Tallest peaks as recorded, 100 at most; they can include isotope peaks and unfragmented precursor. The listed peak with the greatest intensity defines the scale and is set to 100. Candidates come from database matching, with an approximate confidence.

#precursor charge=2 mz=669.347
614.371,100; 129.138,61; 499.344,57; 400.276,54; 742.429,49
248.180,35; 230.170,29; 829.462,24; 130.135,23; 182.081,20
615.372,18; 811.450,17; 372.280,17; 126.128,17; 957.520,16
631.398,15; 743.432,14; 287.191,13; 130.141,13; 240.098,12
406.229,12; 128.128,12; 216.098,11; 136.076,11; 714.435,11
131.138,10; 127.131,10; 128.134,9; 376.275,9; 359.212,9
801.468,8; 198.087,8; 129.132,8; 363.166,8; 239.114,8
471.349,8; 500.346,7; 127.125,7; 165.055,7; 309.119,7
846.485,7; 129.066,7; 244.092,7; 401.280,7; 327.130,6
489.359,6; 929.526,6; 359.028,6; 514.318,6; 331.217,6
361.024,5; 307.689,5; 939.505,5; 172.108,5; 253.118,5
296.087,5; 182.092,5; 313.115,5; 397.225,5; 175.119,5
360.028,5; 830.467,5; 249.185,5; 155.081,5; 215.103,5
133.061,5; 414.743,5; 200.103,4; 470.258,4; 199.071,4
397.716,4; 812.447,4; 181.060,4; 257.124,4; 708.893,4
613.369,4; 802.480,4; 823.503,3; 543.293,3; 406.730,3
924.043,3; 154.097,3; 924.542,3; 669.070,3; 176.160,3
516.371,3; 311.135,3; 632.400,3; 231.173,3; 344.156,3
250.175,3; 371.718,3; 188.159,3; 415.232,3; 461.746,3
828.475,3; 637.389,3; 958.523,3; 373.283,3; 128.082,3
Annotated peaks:
m/z 126.128: reporter ion
m/z 127.125: reporter ion
m/z 127.131: reporter ion
m/z 128.128: reporter ion
m/z 128.134: reporter ion
m/z 129.132: reporter ion
m/z 129.138: reporter ion
m/z 130.135: reporter ion
m/z 130.141: reporter ion
m/z 131.138: reporter ion
m/z 136.076: imm(Y)
m/z 172.108: internal QA-CO
m/z 182.081: y1
m/z 198.087: internal QS-H2O
m/z 200.103: internal QA
m/z 215.103: internal VD
m/z 216.098: internal QS
m/z 230.170: intact tag
m/z 231.173: intact tag+i
m/z 244.092: internal DQ
m/z 253.118: y2
m/z 257.124: internal QQ
m/z 287.191: b1
m/z 344.156: internal QSQ
m/z 363.166: y3-H2O
m/z 372.280: a2
m/z 373.283: a2+i
m/z 400.276: b2
m/z 401.280: b2+i
m/z 471.349: a3
m/z 499.344: b3
m/z 500.346: b3+i
m/z 614.371: b4
m/z 615.372: b4+i
m/z 714.435: a5
m/z 742.429: b5
m/z 743.432: b5+i
m/z 801.468: a6
m/z 811.450: b6-H2O
m/z 812.447: b6-H2O+i
m/z 829.462: b6
m/z 830.467: b6+i
m/z 929.526: a7
m/z 939.505: b7-H2O
m/z 957.520: b7
m/z 958.523: b7+i
Top hit: [TMT6plex]-GIVDQSQQAY
Confidence in the match: very strong
Monoisotopic mass: 1336.6826 Da | Matched intensity: 71% | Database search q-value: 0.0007 | From protein: 14-3-3 protein zeta/delta (YWHAZ, P63104) | Location: 140-149 | Species: Homo sapiens | Precursor neutral mass: 1336.679 Da | Residues the ladder does not order: none

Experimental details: The sample material stems from Homo sapiens. Experimental condition: material: lung tissue; clinical group: never-smoker lung adenocarcinoma without EGFR or ALK alteration; extract: tryptic peptides, high-pH reversed-phase fraction, global proteome; fraction: 5. Peptides were produced with trypsin as the protease. Spectra were recorded on Q Exactive using HCD fragmentation.